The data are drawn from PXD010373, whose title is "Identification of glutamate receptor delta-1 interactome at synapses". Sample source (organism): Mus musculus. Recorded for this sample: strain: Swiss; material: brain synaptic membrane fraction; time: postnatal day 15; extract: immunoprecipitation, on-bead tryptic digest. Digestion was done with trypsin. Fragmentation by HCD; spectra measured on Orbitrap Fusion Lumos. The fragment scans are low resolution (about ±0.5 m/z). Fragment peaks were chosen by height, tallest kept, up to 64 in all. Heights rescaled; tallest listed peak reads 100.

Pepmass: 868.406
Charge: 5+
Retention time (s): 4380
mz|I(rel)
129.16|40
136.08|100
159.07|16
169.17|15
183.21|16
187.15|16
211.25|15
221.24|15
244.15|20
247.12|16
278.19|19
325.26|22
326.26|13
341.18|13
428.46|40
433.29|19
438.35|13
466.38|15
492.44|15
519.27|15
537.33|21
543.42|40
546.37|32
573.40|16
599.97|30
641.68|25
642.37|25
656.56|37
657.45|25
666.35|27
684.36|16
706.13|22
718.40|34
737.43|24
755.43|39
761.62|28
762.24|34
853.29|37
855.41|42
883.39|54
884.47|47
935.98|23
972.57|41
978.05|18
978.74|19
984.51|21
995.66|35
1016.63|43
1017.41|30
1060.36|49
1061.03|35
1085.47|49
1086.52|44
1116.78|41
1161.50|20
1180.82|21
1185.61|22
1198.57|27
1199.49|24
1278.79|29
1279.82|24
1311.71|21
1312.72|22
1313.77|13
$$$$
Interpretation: EGAAHAFAQYNMDQFTPVKIEGYDDQ(+0.98)VLITEHGDLGNSR - fair; alternatively EGAAHAFAQYN(+0.98)MDQFTPVKIEGYDDQVLITEHGDLGNSR - speculative
The doubt is over which residue is modified.
What each peak is (best match): 136.08 is immonium Y, 159.07 is a2, 169.17 is b2-H2O, 187.15 is b2, 244.15 is y2-H2O, 428.46 is y8²⁺, 433.29 is y4, 466.38 is b5, 519.27 is b6-H2O, 537.33 is b6, 543.42 is y10²⁺, 546.37 is y5, 599.97 is y11²⁺, 656.56 is y12²⁺, 666.35 is b7-H2O, 684.36 is b7, 706.13 is y13²⁺, 718.40 is y7, 737.43 is b8-H2O, 755.43 is b8, 855.41 is y8, 883.39 is b9, 984.51 is y9, 995.66 is y18²⁺, 1016.63 is y27³⁺, 1060.36 is y19²⁺ or y28³⁺, 1085.47 is y10, 1116.78 is y20²⁺, 1180.82 is y21²⁺, 1198.57 is y11, 1199.49 is y11 isotope, 1278.79 is y23²⁺, 1311.71 is y12, 1312.72 is y12 isotope